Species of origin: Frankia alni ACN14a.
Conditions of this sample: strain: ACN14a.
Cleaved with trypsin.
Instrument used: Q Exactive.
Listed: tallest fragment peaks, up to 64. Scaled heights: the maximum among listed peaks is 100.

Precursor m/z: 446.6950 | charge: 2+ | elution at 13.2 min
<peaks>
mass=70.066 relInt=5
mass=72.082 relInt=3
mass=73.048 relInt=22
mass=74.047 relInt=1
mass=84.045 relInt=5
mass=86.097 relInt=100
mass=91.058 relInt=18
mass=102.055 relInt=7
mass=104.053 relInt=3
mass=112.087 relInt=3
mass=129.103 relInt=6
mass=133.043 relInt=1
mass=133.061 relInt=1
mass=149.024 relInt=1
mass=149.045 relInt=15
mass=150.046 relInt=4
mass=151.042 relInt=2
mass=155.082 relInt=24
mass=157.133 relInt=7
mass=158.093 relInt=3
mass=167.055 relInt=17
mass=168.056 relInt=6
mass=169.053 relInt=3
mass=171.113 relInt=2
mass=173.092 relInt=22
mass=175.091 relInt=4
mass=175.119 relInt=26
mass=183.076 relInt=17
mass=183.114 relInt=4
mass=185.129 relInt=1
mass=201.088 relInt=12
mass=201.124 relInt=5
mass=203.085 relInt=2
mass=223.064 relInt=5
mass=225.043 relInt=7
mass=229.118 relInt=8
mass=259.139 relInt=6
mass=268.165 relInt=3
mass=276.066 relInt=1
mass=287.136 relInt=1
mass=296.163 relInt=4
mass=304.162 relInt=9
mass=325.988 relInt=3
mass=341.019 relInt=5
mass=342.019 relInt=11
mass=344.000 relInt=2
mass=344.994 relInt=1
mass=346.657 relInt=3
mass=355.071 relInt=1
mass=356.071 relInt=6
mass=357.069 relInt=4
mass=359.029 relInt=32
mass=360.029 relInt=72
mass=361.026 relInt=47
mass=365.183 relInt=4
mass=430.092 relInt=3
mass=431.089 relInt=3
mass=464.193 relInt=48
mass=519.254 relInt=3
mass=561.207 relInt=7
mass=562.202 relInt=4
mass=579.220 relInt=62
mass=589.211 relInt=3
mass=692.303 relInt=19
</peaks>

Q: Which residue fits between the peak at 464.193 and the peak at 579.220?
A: The gap equals 115.027 and corresponds to aspartate (D), which has a residue mass of 115.027.

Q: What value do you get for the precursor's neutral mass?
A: 891.375 Da [(m/z − 1.00728) × 2].

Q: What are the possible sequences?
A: EALDC[Carbamidomethyl]ER
Estimated confidence: 99%

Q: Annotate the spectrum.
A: 84.045 [Imm-E-H2O]; 86.097 [Imm-L/I]; 102.055 [a1]; 112.087 [Imm-R-NH3]; 133.043 [Imm-C(cam)]; 157.133 [internal-AL-CO]; 158.093 [y1-NH3]; 173.092 [a2]; 175.119 [y1]; 183.076 [b2-H2O]; 185.129 [internal-AL]; 201.088 [b2]; 201.124 [internal-LD-CO]; 229.118 [internal-LD]; 276.066 [internal-DC[Carbamidomethyl]]; 287.136 [y2-NH3]; 296.163 [b3-H2O]; 304.162 [y2]; 346.657 [y5 2+]; 464.193 [y3]; 561.207 [y4-H2O]; 579.220 [y4]; 692.303 [y5]